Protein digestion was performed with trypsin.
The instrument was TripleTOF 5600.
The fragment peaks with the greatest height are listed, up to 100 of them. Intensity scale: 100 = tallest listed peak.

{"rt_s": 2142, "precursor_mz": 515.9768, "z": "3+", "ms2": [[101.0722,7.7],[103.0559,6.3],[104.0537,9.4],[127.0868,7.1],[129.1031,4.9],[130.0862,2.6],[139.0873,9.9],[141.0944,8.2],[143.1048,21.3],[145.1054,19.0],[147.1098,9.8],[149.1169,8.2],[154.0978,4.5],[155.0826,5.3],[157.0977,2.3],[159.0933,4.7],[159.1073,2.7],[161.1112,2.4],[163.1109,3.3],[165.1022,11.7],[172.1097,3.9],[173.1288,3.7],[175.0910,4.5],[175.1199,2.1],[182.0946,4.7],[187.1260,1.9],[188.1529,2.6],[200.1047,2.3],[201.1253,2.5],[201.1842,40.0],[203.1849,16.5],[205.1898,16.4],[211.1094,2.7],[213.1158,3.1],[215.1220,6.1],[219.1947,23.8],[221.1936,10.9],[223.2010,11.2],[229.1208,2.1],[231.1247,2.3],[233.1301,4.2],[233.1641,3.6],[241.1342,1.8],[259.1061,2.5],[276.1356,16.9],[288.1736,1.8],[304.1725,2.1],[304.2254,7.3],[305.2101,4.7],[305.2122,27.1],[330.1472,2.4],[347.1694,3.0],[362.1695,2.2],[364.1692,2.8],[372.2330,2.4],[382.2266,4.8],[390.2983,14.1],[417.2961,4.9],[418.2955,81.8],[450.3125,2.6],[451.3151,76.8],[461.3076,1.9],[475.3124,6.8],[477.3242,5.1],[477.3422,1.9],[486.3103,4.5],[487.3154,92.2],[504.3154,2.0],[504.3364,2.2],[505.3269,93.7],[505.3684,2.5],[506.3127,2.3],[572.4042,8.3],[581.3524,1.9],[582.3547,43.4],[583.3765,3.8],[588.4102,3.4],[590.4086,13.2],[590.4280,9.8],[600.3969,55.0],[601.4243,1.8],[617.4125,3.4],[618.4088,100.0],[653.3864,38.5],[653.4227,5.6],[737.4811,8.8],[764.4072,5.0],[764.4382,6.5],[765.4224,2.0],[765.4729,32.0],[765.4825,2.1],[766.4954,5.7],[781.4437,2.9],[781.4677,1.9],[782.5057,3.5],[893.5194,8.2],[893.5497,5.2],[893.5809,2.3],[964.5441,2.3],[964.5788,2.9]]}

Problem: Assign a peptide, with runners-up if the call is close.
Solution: [iTRAQ8plex]-ISLFQAMK[iTRAQ8plex] 0.99

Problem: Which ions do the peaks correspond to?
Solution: imm(M) at 104.0537, intact tag at 305.2101, internal-FQA at 347.1694, a(1) at 390.2983, b(1) at 418.2955, y(1) at 451.3151, a(2) at 477.3422, b(2)-H2O at 487.3154, b(2) at 505.3269, y(2) at 582.3547, a(3) at 590.4086, b(3)-H2O at 600.3969, b(3) at 618.4088, y(3) at 653.3864, a(4) at 737.4811, y(4)-NH3 at 764.4382, b(4) at 765.4825, y(4) at 781.4437, b(5) at 893.5497, b(6) at 964.5788

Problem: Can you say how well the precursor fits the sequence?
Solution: Calc. m/z 515.9809, error -8.0 ppm.

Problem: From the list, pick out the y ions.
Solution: y1, y2, y3 and y4.